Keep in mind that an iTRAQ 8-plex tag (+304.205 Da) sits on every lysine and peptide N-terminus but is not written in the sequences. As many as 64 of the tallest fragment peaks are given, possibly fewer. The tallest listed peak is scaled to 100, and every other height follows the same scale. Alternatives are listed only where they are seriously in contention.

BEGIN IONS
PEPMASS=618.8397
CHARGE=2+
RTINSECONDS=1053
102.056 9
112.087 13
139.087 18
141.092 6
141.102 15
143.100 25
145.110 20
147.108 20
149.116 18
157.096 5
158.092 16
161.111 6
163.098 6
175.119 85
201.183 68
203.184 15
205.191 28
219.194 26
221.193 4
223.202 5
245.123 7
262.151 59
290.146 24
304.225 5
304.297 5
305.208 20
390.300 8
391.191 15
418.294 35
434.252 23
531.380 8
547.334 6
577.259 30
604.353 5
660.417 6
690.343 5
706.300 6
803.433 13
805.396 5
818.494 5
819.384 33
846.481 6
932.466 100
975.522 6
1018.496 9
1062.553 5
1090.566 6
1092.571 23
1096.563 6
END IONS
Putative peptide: LLEGEESR
Probability correct: 99%
Could also be: -
Mass error: -1.3 ppm
Matched intensity: 39%
Residues whose order the peaks leave open: G4-E5
Matched peaks: Imm-E (102.056), Imm-R-NH3 (112.087), y1-NH3 (158.092), y1 (175.119), y2-NH3 (245.123), y2 (262.151), a1 (390.300), y3 (391.191), b1 (418.294), b2 (531.380), y5 (577.259), b3 (660.417), y6 (706.300), a5 (818.494), y7 (819.384), b5 (846.481), b6 (975.522), b7 (1062.553)

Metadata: The sample derives from Acanthochromis polyacanthus. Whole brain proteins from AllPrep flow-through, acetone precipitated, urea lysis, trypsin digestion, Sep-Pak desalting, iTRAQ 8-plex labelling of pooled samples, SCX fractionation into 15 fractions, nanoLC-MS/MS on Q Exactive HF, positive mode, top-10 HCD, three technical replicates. Proteolysis was carried out with trypsin. The spectra were recorded on Q Exactive HF.